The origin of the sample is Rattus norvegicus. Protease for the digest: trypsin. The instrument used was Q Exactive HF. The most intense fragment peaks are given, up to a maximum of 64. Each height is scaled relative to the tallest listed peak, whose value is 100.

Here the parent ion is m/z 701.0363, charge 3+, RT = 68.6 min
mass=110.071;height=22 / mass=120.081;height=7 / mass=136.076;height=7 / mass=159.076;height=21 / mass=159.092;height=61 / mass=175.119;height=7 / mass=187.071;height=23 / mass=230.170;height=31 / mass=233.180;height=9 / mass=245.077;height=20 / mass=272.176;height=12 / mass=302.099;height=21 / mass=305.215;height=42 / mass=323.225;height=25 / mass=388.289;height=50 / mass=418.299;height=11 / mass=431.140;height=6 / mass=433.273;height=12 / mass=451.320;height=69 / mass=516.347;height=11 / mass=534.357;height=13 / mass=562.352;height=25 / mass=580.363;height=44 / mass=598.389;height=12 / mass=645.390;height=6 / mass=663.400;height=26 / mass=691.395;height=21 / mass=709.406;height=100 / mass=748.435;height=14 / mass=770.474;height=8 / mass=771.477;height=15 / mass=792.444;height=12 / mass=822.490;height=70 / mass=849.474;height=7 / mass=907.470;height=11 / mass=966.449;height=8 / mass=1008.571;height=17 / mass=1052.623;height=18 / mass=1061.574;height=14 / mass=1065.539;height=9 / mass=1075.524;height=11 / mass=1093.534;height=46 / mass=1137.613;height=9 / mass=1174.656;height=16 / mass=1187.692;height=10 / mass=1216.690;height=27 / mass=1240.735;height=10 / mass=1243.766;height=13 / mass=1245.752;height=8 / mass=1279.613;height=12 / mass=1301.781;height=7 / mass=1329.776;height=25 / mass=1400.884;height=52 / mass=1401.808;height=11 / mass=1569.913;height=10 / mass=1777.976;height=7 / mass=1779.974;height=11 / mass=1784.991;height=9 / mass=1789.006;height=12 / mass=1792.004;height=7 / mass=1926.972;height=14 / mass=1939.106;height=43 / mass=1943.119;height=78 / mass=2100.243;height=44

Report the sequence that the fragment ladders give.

Neutral mass 2100.087 Da (precursor m/z 701.0363, 3+).

We read the y series from the C-terminus, starting from water plus a proton (19.018):
y1 451.320: +432.302 = K(+304.21)
y2 580.363: +129.043 = E
y3 709.406: +129.043 = E
y4 822.490: +113.084 = L/I
y5 1008.571: +186.081 = W
y6 1137.613: +129.042 = E
y7 1569.913: +432.300 = K(+304.21)
What remains between the final y ion and the whole peptide (MH+)? 531.18 = a gap (residues unknown)

b ions, from the N-terminus, starting at a proton (1.007):
b 187.071: +186.064 = a gap consistent with W, or A + D, or E + G
b 302.099: +115.028 = D
b 431.140: +129.041 = E
b 1093.534: +662.394 = a gap (residues unknown)
b 1279.613: +186.079 = W

From b 431.140, y 1569.913 and the neutral mass: 101.05 = T

These singly charged ions give only part of the sequence: {186.064}DETK[+304.2071]EWLEEK[+304.2071]. L is written for L/I.

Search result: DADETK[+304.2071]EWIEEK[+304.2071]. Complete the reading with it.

DA accounts for the 186.064 gap (calc. 186.064).
Peptide mass: 2100.087 Da (calculated).

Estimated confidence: secure
Fragment annotation: a2 159.076; imm(W) 159.092; b2 187.071; int(DE) 245.077; b3 302.099; tag ion 305.215; b4 431.140; y1 451.320; int(TK[+304.2071]-H2O) 516.347; int(TK[+304.2071]) 534.357; y2-H2O 562.352; y2 580.363; int(ETK[+304.2071]-H2O) 645.390; int(ETK[+304.2071]) 663.400; y3-H2O 691.395; y3 709.406; int(K[+304.2071]EW) 748.435; int(ETK[+304.2071]E) 792.444; y4 822.490; int(TK[+304.2071]EW) 849.474; y5 1008.571; a7 1065.539; b7-H2O 1075.524; b7 1093.534; y6 1137.613; b8 1279.613; y7 1569.913